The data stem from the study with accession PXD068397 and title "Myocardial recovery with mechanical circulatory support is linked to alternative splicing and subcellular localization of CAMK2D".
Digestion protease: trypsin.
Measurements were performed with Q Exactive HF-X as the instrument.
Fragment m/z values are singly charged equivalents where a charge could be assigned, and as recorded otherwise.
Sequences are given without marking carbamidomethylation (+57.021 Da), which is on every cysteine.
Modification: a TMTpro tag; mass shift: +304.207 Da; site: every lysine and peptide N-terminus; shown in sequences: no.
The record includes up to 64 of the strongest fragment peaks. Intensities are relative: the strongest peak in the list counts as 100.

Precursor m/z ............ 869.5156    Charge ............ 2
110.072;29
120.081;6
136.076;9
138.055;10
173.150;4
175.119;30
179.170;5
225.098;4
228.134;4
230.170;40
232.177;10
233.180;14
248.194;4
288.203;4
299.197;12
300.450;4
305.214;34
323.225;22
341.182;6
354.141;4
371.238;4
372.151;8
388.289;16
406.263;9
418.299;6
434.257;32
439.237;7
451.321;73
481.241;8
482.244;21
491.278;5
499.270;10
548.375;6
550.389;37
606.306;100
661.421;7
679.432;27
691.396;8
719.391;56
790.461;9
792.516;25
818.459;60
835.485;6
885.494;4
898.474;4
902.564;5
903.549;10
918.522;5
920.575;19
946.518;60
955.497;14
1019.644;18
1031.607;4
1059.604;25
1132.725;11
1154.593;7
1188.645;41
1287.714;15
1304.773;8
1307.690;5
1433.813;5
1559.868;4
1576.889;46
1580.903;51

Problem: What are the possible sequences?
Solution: EGDIVQLEVK
Estimated probability: 0.99
Next best: none close

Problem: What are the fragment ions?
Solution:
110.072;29 unknown
120.081;6 unknown
136.076;9 unknown
138.055;10 unknown
173.150;4 unknown
175.119;30 unknown
179.170;5 unknown
225.098;4 unknown
228.134;4 int(VQ)
230.170;40 unknown
232.177;10 unknown
233.180;14 unknown
248.194;4 unknown
288.203;4 unknown
299.197;12 unknown
300.450;4 unknown
305.214;34 cleaved tag
323.225;22 unknown
341.182;6 unknown
354.141;4 unknown
371.238;4 unknown
372.151;8 unknown
388.289;16 unknown
406.263;9 a1
418.299;6 unknown
434.257;32 b1
439.237;7 unknown
451.321;73 y1
481.241;8 unknown
482.244;21 unknown
491.278;5 b2
499.270;10 unknown
548.375;6 unknown
550.389;37 y2
606.306;100 b3
661.421;7 y3-H2O
679.432;27 y3
691.396;8 a4
719.391;56 b4
790.461;9 a5
792.516;25 y4
818.459;60 b5
835.485;6 unknown
885.494;4 unknown
898.474;4 unknown
902.564;5 y5-H2O
903.549;10 y5-NH3
918.522;5 a6
920.575;19 y5
946.518;60 b6
955.497;14 unknown
1019.644;18 y6
1031.607;4 a7
1059.604;25 b7
1132.725;11 y7
1154.593;7 unknown
1188.645;41 b8
1287.714;15 b9
1304.773;8 y9
1307.690;5 unknown
1433.813;5 unknown
1559.868;4 unknown
1576.889;46 unknown
1580.903;51 unknown

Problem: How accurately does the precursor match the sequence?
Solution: Expected m/z 869.5157; deviation -0.2 ppm.

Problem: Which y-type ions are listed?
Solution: y1, y2, y3, y4, y5, y6, y7 and y9.